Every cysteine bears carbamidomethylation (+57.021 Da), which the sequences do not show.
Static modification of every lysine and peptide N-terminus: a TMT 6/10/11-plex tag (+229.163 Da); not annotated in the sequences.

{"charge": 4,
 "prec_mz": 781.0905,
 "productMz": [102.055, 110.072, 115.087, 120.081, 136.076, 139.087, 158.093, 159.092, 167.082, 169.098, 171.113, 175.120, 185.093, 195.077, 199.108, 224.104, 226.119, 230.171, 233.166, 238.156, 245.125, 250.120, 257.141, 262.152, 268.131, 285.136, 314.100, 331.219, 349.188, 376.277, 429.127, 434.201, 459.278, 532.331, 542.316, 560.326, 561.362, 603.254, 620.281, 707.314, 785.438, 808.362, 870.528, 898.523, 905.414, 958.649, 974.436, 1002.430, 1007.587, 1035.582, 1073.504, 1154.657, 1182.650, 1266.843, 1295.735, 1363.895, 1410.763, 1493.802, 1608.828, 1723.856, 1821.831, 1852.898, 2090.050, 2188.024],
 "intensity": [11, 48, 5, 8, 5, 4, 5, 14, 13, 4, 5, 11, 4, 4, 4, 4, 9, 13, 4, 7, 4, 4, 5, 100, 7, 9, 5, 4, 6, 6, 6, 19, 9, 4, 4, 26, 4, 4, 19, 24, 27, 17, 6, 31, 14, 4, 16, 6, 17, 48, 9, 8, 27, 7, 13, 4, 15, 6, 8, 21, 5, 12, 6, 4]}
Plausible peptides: {"TQTPQLHFLDT[+79.9663]DDEVS[+79.9663]PTSWGDSR": 0.99}
Modified residues: phosphorylation on T11 and phosphorylation on S16; Elemental formula: C125[13C]4H196N33[15N]O52P2; Backbone bonds with an ion: 17 of 23; From protein: Telomerase-binding protein EST1A (SMG6, Q86US8); Residues: 469-492; Neutral mass: 3120.333 Da
What each peak is:
y2: 262.152
b7: 1035.582
imm(H): 110.072
b6: 898.523
b8: 1182.650
b5: 785.438
b3: 560.326
y6: 707.314
b13-H3PO4: 1723.856
y5: 620.281
y4: 434.201
y7: 808.362
a7: 1007.587
y9-H3PO4: 974.436
b10: 1410.763
imm(W): 159.092
y8: 905.414
whole tag: 230.171
b9: 1295.735
b14-H3PO4: 1852.898
y1: 175.120
imm(E): 102.055
b2: 459.278
y10-H3PO4: 1073.504
internal PQ: 226.119
internal HF: 285.136
imm(F): 120.081
a8: 1154.657
b12-H3PO4: 1608.828
a6: 870.528
b11-H3PO4: 1493.802
internal TP-CO: 171.113
internal HF-CO: 257.141
y1-NH3: 158.093
b13: 1821.831
b1: 331.219
internal TP: 199.108
a3: 532.331
y2-NH3: 245.125
y5-NH3: 603.254
b3-H2O: 542.316

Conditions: The sample was sourced from Homo sapiens. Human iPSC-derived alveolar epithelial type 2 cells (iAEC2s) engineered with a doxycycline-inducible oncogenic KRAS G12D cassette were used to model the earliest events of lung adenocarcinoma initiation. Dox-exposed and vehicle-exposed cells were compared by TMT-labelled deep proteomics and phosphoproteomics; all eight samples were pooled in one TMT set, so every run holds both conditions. Sample details: strain: iPSC line with NKX2-1 GFP and SFTPC tdTomato reporters; material: iPSC-derived alveolar epithelial type 2 cells; genotype: doxycycline-inducible KRAS G12D in AAVS1; extract: phosphopeptide enrichment; tmt mix: doxycycline vs vehicle. Digestion of the proteins employed trypsin. MS instrument: Q Exactive HF-X. Note that fragments of known charge are reported as if singly charged.